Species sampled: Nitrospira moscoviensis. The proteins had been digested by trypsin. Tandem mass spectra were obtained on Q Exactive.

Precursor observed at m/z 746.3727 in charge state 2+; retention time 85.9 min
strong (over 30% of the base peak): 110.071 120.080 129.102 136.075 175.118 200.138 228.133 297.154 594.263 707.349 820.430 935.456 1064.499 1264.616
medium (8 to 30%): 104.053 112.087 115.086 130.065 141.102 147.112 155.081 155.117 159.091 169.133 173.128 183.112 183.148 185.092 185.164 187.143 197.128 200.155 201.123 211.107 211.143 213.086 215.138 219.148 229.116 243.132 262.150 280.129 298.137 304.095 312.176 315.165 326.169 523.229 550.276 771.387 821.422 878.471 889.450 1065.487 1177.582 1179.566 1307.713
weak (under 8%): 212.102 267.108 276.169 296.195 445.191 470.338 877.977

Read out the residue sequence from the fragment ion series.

Precursor m/z 746.3727, charge 2+, neutral mass 1490.731 Da.

y-ion series, C-terminus onward, starting at 19.018 (water plus a proton):
y1 175.118: +156.100 = R
y2 262.150: +87.032 = S
y4 523.229: +261.079 = a gap that fits C(+57.02) + T, or M(+15.99) + N (order open)
y5 594.263: +71.034 = A
y6 707.349: +113.086 = L/I
y7 820.430: +113.081 = L/I
y8 935.456: +115.026 = D
y9 1064.499: +129.043 = E
y10 1177.582: +113.083 = L/I
y11 1264.616: +87.034 = S
Between the last y ion and the whole peptide (MH+): 227.12 = a gap that fits A + R, or L/I + N, or Q + V (order open)

The b-ion series, read from the N-terminus, with a start of 1.007 (one proton):
b2 228.133: +227.126 = a gap that fits A + R, or L/I + N, or Q + V (order open)
b3 315.165: +87.032 = S

Reading, N- to C-terminus: [gap 227.126]SLEDLLA[gap 261.079]SR (unresolved stretches are given as masses). L is written for L/I.

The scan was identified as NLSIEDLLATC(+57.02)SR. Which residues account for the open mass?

The gap of 227.126 is NL, calculated 227.127.
The gap of 261.079 is TC(+57.02), calculated 261.078.
The whole peptide comes to 1490.740 Da, against 1490.731 measured.

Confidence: very strong
Fragment ions: 112.09 imm R-NH3 | 173.13 internal-LS-CO | 175.12 y1 | 183.11 internal-LS-H2O | 200.14 a2 | 201.12 internal-LS | 211.11 b2-NH3 | 215.14 internal-IE-CO | 228.13 b2 | 229.12 internal-DL | 243.13 internal-IE | 262.15 y2 | 297.15 b3-H2O | 298.14 b3-NH3 | 315.17 b3 | 445.19 internal-SIED | 523.23 y4 | 594.26 y5 | 707.35 y6 | 820.43 y7 | 935.46 y8 | 1064.50 y9 | 1177.58 y10 | 1264.62 y11